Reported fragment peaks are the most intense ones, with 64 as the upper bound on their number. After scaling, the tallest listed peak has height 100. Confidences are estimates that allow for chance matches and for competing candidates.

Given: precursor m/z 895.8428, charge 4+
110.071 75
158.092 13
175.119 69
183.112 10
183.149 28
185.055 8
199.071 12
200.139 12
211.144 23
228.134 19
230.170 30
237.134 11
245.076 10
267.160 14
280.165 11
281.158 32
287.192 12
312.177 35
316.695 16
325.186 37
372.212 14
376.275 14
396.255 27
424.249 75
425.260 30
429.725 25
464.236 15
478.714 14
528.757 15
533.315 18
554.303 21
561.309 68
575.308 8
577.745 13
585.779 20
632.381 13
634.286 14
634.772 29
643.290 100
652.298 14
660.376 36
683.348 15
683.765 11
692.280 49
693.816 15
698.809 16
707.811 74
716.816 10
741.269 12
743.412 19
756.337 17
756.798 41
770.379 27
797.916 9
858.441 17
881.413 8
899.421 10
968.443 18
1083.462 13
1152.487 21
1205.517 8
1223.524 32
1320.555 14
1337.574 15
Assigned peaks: 175.12 -> y1; 312.18 -> y2; 425.26 -> y3; 554.30 -> y4; 683.35 -> y5; 770.38 -> y6; 899.42 -> y7; 287.19 -> b1; 424.25 -> b2; 561.31 -> b3; 281.16 -> b3²⁺; 660.38 -> b4; 478.71 -> b6²⁺; 741.27 -> b10²⁺; 158.09 -> y1-NH3; 881.41 -> y7-H2O; 968.44 -> y8-H3PO4; 1083.46 -> y9-H3PO4; 743.41 -> b5-H3PO4; 372.21 -> b5-H3PO4²⁺; 858.44 -> b6-H3PO4; 429.73 -> b6-H3PO4²⁺; 577.75 -> b8-H3PO4²⁺; 692.28 -> b10-H3PO4²⁺; 756.80 -> b11-H3PO4²⁺; 396.26 -> a2; 533.32 -> a3; 632.38 -> a4; 183.15 -> int PL-CO; 200.14 -> int LN-CO; 211.14 -> int PL; 228.13 -> int LN; 237.13 -> int HV; 245.08 -> int DE; 325.19 -> int PLN; 110.07 -> imm. H; 230.17 -> tag ion
Ranked matches: {"[+229.1629]-GHHVT[+79.9663]DS[+79.9663]ENDEPLNLNAS[+79.9663]DS[+79.9663]ESEELHR": "very high, 98%"}
Mods: a TMT 6/10/11-plex tag on the N-terminus, phosphorylation on T5, phosphorylation on S7, phosphorylation on S18 and phosphorylation on S20
Calculated mass: 3579.3470 Da
Precursor mass error: -1.4 ppm
Intensity explained: 65%
Bond coverage: 13 of 26
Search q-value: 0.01
From protein: Protein IWS1 homolog (IWS1, Q96ST2)
Neutral mass: 3579.342 Da

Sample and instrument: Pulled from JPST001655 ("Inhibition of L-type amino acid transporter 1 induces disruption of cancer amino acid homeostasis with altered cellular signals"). Sample species: Homo sapiens. Recorded for this sample: material: biliary tract cancer cells; strain: KKU-100; time: 15 min; extract: Fe(III)-IMAC phosphopeptide enrichment. Digest: trypsin. Source instrument: Q Exactive.